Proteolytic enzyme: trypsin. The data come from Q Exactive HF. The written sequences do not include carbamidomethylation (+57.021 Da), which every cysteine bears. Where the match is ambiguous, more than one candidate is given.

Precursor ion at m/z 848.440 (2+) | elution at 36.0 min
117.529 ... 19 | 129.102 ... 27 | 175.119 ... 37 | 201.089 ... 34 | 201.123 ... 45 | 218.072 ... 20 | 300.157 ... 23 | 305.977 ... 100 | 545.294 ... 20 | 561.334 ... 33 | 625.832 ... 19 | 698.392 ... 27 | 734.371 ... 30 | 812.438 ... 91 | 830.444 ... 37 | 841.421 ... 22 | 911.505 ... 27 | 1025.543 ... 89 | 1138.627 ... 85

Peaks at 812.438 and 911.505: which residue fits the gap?
Delta = 99.067; match: valine (V) (residue mass 99.068).

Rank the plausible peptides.
EVAEELNVNHSTVVR - firm, 99%

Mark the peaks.
175.119 y(1) | 201.123 a(2) | 300.157 b(3) | 561.334 y(5) | 625.832 y(11)-NH3^2 | 698.392 y(6) | 734.371 y(13)^2 | 812.438 y(7) | 911.505 y(8) | 1025.543 y(9) | 1138.627 y(10)